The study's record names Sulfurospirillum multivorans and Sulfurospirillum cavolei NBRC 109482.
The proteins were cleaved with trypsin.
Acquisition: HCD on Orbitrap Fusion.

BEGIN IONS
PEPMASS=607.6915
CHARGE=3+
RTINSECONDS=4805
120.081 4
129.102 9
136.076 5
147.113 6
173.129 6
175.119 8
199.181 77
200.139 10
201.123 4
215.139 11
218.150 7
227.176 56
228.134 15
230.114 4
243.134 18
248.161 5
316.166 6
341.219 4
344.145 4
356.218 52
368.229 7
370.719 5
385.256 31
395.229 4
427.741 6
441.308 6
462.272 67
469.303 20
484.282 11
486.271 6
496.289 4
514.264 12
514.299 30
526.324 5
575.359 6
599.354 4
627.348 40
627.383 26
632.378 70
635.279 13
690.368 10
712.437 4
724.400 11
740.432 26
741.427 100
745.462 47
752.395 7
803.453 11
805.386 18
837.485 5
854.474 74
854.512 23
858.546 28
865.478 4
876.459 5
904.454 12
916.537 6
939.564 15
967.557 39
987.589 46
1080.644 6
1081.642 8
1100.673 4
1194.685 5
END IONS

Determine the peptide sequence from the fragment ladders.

The precursor appears at m/z 607.6915 with charge 3+; its neutral mass is 1820.053 Da.

y series, reading in from the C-terminus, initial value water plus a proton (19.018):
y1 175.119: +156.101 = R
y3 385.256: +210.137 = a gap, perhaps L/I + P
y4 514.299: +129.043 = E
y5 627.383: +113.084 = L/I
y6 741.427: +114.044 = N
y7 854.512: +113.085 = L/I
y9 1081.642: +227.130 = a gap, perhaps A + R, or L/I + N, or Q + V
Delta (MH+ - last y): 739.42 = a stretch of undetermined residues

Here is the b series, read from the N-terminus and starting from a proton (1.007):
b? 514.264: +513.257 = a stretch of undetermined residues
b? 627.348: +113.084 = L/I
b? 740.432: +113.084 = L/I
b? 854.474: +114.042 = N
b? 967.557: +113.083 = L/I
b? 1080.644: +113.087 = L/I
b? 1194.685: +114.041 = N

That gives [513.257]LLNLLNLE[210.137]R; these steps do not settle the rest. L = Leu or Ile.

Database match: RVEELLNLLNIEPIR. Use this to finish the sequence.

The gap of 513.257 is RVEE, calculated 513.255.
The gap of 210.137 is PI, calculated 210.137.
Calculated mass 1820.052 Da; observed 1820.053 Da.

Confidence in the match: 0.99
Labelled peaks: 175.119 (y1+) | 385.256 (y3+) | 514.299 (y4+) | 627.383 (y5+) | 741.427 (y6+) | 854.512 (y7+) | 1081.642 (y9+) | 514.264 (b4+) | 627.348 (b5+) | 740.432 (b6+) | 370.719 (b6++) | 854.474 (b7+) | 427.741 (b7++) | 967.557 (b8+) | 484.282 (b8++) | 1080.644 (b9+) | 1194.685 (b10+) | 368.229 (y3-NH3+) | 496.289 (y4-H2O+) | 724.400 (y6-NH3+) | 837.485 (y7-NH3+) | 120.081 (b2-NH3++) | 486.271 (a4+) | 599.354 (a5+) | 712.437 (a6+) | 939.564 (a8+) | 341.219 (int(LLN))
Likely co-fragmented peptide: LLELIGLPFAK/2 at m/z 607.38, with 147.113 (y1+) | 218.150 (y2+) | 227.176 (b2+) | 356.218 (b3+) | 462.272 (y4+) | 469.303 (b4+) | 575.359 (y5+) | 632.378 (y6+) | 745.462 (y7+) | 858.546 (y8+) | 987.589 (y9+) | 1100.673 (y10+)